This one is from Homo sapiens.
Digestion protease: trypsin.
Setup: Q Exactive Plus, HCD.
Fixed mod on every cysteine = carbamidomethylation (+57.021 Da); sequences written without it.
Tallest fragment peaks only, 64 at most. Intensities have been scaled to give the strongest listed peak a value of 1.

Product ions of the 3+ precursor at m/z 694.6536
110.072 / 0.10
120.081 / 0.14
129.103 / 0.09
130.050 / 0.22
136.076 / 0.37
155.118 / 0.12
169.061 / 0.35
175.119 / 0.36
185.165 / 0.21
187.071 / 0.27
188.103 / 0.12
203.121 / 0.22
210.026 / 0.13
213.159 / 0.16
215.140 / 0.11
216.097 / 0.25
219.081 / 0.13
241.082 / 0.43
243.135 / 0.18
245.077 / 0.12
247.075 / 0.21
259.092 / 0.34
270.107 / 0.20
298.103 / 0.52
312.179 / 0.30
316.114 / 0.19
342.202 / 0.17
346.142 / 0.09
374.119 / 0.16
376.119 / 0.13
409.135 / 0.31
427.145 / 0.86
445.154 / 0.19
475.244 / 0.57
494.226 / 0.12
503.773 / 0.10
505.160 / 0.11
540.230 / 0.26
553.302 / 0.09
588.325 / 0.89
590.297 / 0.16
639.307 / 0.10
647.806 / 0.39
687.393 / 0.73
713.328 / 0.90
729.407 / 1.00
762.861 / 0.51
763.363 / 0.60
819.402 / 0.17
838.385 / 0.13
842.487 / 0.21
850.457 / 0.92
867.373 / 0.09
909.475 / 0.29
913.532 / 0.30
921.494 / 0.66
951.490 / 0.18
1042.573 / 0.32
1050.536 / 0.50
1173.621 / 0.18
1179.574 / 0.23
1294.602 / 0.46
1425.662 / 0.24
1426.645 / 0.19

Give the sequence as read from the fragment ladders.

Precursor record: m/z 694.6536 | charge 3+ | neutral mass 2080.939 Da.

y series read C-terminus first; origin at water plus a proton (19.018):
y1 175.119: +156.101 = R
y2 312.179: +137.060 = H
y3 475.244: +163.065 = Y
y4 588.325: +113.081 = L/I
y5 687.393: +99.068 = V
y6 850.457: +163.064 = Y
y7 921.494: +71.037 = A
y8 1050.536: +129.042 = E
y9 1179.574: +129.038 = E
y10 1294.602: +115.028 = D
Mass difference, last y ion to MH+: 787.34 = a gap, left open

From a start of one proton (1.007), the b ions read from the N-terminal end:
b(n) 187.071: +186.064 = perhaps W, or A + D, or E + G (order unknown)
b(n) 316.114: +129.043 = E
b(n) 445.154: +129.040 = E

The complement of y 1294.602 lies 343.20 from b 445.154: a gap, left open

Combined: <186.064>EE<343.20>DEEAYVLYHR. These steps give only the mass of each gap. Any L could be I.

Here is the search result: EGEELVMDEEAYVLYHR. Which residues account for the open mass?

186.064 = EG (calculated 186.064)
343.20 = LVM (calculated 343.193)
Whole peptide: calculated 2080.941 Da, measured 2080.939.

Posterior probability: 0.99
Explained peaks:
175.119 → y1
312.179 → y2
475.244 → y3
588.325 → y4
687.393 → y5
850.457 → y6
921.494 → y7
1050.536 → y8
1179.574 → y9
590.297 → y9^2+
1294.602 → y10
647.806 → y10^2+
713.328 → y11^2+
762.861 → y12^2+
819.402 → y13^2+
187.071 → b2
316.114 → b3
445.154 → b4
169.061 → b2-H2O
298.103 → b3-H2O
427.145 → b4-H2O
540.230 → b5-H2O
185.165 → int LV-CO
213.159 → int LV
215.140 → int EL-CO
219.081 → int MD-CO
241.082 → int EE-H2O
243.135 → int EL
245.077 → int DE
247.075 → int MD
259.092 → int EE
342.202 → int ELV
346.142 → int VMD
374.119 → int DEE
376.119 → int MDE
505.160 → int MDEE
110.072 → immonium H
136.076 → immonium Y
763.363 → y12^2+ M+1